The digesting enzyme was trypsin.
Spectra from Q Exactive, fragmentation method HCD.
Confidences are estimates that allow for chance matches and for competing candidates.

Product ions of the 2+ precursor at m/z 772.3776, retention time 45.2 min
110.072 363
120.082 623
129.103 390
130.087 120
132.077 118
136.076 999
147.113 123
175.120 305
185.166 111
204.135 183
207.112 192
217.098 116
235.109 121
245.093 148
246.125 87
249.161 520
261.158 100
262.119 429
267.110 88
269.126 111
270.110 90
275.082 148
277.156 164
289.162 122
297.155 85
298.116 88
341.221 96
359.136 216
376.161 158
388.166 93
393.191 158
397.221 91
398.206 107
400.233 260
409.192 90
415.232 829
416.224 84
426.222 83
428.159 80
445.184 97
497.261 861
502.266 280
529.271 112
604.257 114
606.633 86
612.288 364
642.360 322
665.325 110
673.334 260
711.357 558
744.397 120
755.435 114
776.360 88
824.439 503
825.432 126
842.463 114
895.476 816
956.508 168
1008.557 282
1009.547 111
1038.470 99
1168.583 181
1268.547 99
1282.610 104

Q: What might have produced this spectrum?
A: FNNC(cam)LAIVDAHNR (99%)

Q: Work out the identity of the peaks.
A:
  497.261 y4
  895.476 y8
  120.082 imm. F
  711.357 y6
  824.439 y7
  262.119 b2
  612.288 y5
  110.072 imm. H
  175.120 y1
  1008.557 y9
  359.136 b3-17
  1168.583 y10
  376.161 b3
  275.082 int(NC(cam))
  245.093 b2-17
  289.162 y2
  1282.610 y11
  388.166 int(NC(cam)L)
  409.192 y3-17
  426.222 y3
Another precursor seems to contribute: LYTENMQYSPGNK (2+), giving y1 147.113, y2 261.158, b2 277.156, y4 415.232, y5 502.266, y6 665.325, y9 1038.470